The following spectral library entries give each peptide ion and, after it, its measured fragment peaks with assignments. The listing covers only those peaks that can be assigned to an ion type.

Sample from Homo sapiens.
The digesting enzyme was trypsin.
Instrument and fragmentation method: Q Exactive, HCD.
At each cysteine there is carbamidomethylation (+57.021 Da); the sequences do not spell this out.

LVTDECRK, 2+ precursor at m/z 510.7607
	129.102:6.5 = y1-H2O
	130.086:1.1 = y1-NH3
	147.113:2.1 = y1
	173.128:1.6 = int VT-CO
	185.165:65.3 = a2
	189.087:1.2 = int TD-CO
	201.123:1.8 = int VT
	213.159:18.3 = b2
	217.082:2.4 = int TD
	287.642:2.3 = y4-H2O++
	296.647:2.1 = y4++
	303.213:1.0 = y2
	314.206:1.4 = b3
	354.160:3.1 = y5++
	395.678:3.0 = y6-H2O++
	404.684:25.4 = y6++
	445.213:3.3 = y7-H2O++
	446.181:1.0 = int ECR
	454.218:10.7 = y7++
	463.244:9.9 = y3
	501.755:4.4 = precursor-H2O++
	574.274:1.6 = y4-H2O
	575.258:1.2 = y4-NH3
	592.286:18.5 = y4
	689.300:1.2 = y5-H2O
	707.312:17.9 = y5
	790.349:5.0 = y6-H2O
	791.337:4.7 = y6-NH3
	808.359:100.0 = y6
	889.418:2.1 = y7-H2O
	907.428:10.2 = y7
Certainty: 99%

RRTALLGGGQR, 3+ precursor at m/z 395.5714
	101.071:10.7 = Imm-Q
	112.087:14.3 = Imm-R-NH3
	158.092:16.5 = y1-NH3
	175.119:78.8 = y1
	413.257:12.8 = b8++
	441.767:21.6 = b9++
	468.267:35.7 = b4-NH3
	474.241:100.0 = y5
	505.796:11.6 = b10++
	514.800:12.6 = y10++
	581.351:41.9 = b5-NH3
	587.326:41.3 = y6
Certainty: 99%

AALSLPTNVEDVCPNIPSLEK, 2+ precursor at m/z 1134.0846
	129.102:3.7 = y1-H2O
	143.081:5.4 = b2
	147.113:3.0 = y1
	201.123:6.0 = int LS
	211.144:7.6 = int LP
	212.103:3.3 = int PN
	254.150:16.4 = int ALS-H2O
	256.165:12.0 = b3
	258.145:2.8 = y2-H2O
	272.160:7.2 = int ALS
	276.155:5.0 = y2
	280.166:4.7 = int SLP-H2O
	295.140:3.6 = int PTN-H2O
	298.176:4.4 = int SLP
	313.150:9.2 = int PTN
	315.203:3.1 = a4
	325.187:67.4 = b4-H2O
	343.197:26.7 = b4
	389.239:3.9 = y3
	411.258:4.8 = int LSLP
	412.219:11.8 = int PTNV
	427.218:8.2 = int PSLE
	428.286:8.9 = a5
	438.271:12.5 = b5-H2O
	456.281:6.8 = b5
	476.271:3.8 = y4
	485.218:4.8 = int CPNI
	541.260:7.8 = int PTNVE
	555.313:4.7 = y5-H2O
	573.323:100.0 = y5
	656.288:12.7 = int PTNVED
	686.407:6.3 = y6
	751.398:3.2 = b8-NH3
	867.492:3.4 = b9
	897.503:48.9 = y8
	906.445:12.1 = y16++
	1040.513:3.6 = y9-NH3
	1057.533:29.0 = y9
	1156.602:10.9 = y10
	1271.628:13.8 = y11
	1400.672:24.2 = y12
	1499.739:7.8 = y13
	1613.785:4.9 = y14
	1714.832:3.0 = y15
	1794.871:3.7 = y16-NH3
	1811.885:35.2 = y16
Certainty: 99%

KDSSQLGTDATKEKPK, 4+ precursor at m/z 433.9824
	101.071:15.4 = Imm-Q
	102.055:10.6 = Imm-E
	129.102:100.0 = y1-H2O
	130.086:22.5 = y1-NH3
	147.113:38.9 = y1
	226.155:12.3 = y2-H2O
	244.165:27.2 = y2
	331.160:6.9 = b3
	400.181:12.9 = b4-H2O
	401.246:7.1 = y7++
	416.214:13.2 = int SSQL
	418.192:9.0 = b4
	458.759:12.8 = y8++
	501.302:11.0 = y4
	509.279:12.1 = y9++
	528.787:39.2 = y10-H2O++
	529.225:9.7 = b5-NH3
	537.792:91.0 = y10++
	546.250:28.0 = b5
	585.329:7.4 = y11-H2O++
	594.333:24.4 = y11++
	629.393:9.1 = y5
	730.438:13.4 = y6
	916.505:8.2 = y8
Certainty: 99%

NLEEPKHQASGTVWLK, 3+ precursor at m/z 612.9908
	101.071:3.6 = Imm-Q
	102.055:9.7 = Imm-E
	110.071:7.9 = Imm-H
	129.102:34.8 = y1-H2O
	130.086:12.6 = y1-NH3
	147.112:25.1 = y1
	159.091:18.3 = Imm-W
	183.112:17.6 = int TV-H2O
	200.139:100.0 = a2
	201.123:4.8 = int TV
	211.107:5.5 = b2-NH3
	215.139:5.7 = int LE-CO
	226.154:19.1 = int PK
	228.134:26.2 = b2
	241.081:3.2 = int EE-H2O
	242.185:3.2 = y2-H2O
	243.134:5.6 = int LE
	259.092:5.7 = int EE
	260.196:19.2 = y2
	340.150:3.4 = b3-NH3
	357.176:11.8 = b3
	446.275:17.2 = y3
	486.268:4.1 = y9-H2O++
	491.272:3.3 = int PKHQ
	545.343:3.4 = y4
	563.802:14.0 = y10++
	627.849:4.9 = y11++
	676.376:40.3 = y12++
	703.414:7.4 = y6
	731.891:18.7 = y13-H2O++
	740.895:4.8 = y13++
	790.443:19.0 = y7
	796.413:17.6 = y14-H2O++
	805.418:29.1 = y14++
	830.415:6.2 = b7-H2O
	861.480:22.1 = y8
	972.514:5.8 = y9-NH3
	989.539:16.4 = y9
	1126.597:17.5 = y10
Certainty: 99%